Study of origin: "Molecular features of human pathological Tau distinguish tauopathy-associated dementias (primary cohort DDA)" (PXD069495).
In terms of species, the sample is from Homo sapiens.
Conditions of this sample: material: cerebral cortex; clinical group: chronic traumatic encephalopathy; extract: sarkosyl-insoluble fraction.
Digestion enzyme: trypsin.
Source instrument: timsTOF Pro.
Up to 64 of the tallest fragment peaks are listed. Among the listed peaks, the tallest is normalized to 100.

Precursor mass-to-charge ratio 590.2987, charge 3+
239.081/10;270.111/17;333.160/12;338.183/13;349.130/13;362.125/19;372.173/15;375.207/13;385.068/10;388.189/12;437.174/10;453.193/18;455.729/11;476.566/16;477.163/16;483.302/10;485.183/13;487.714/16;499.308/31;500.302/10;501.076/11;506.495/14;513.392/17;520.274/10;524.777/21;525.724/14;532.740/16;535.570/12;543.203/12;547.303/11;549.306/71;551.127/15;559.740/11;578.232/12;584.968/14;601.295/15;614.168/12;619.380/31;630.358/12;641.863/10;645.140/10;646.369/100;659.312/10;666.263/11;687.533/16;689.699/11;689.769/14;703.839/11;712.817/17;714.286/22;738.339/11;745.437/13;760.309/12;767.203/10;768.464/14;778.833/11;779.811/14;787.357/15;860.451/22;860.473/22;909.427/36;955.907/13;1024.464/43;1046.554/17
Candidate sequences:
  RTIQFVDWC[Propionamide]PTGFK (0.99)
Matched intensity: 32%; Backbone bonds with an ion: 7 of 13; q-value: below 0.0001
Assigned peaks: 646.37 (b5), 549.31 (y5), 1024.46 (y8), 909.43 (y7), 499.31 (b4), 860.47 (b7), 1046.55 (b8), 375.21 (int(QFV)), 745.44 (b6), 659.31 (b10(2+))